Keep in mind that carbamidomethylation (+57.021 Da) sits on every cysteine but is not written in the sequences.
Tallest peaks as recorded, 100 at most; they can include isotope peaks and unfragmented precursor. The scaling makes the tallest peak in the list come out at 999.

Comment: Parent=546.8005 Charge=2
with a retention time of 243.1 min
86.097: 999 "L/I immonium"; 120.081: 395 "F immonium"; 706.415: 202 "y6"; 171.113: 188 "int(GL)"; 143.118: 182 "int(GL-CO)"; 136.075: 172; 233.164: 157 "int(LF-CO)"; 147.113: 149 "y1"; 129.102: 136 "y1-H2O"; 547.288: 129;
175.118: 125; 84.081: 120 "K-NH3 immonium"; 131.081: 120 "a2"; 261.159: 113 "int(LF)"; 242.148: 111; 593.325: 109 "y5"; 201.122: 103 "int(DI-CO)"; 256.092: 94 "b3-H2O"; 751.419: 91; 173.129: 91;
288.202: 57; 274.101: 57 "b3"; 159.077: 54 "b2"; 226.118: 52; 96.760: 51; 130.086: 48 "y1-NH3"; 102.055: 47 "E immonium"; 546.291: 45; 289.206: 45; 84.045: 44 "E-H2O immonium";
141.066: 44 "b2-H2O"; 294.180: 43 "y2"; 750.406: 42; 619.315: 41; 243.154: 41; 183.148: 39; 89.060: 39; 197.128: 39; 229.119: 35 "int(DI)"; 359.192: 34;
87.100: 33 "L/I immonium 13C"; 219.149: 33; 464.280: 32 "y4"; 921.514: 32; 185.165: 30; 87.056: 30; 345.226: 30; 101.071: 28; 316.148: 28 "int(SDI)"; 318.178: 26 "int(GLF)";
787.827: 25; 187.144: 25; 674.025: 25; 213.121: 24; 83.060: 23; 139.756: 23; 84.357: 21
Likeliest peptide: ASDIIEGLFK
Assignment confidence: 99%
Error: +0.2 ppm
Share of listed intensity explained: 69%
Bond coverage: 7 of 9
Protein match: CCR4-NOT transcription complex subunit 10 (TRIADDRAFT_52629, B3RJH6)
Precursor neutral mass: 1091.586 Da
Order taken from the database: A1-S2, G7-L8

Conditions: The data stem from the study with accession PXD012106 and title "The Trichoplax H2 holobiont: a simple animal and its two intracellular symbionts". Derived from Trichoplax sp. H2. The sample: material: whole animals. Proteolytic enzyme: trypsin. Instrument = Q Exactive; fragmentation = HCD.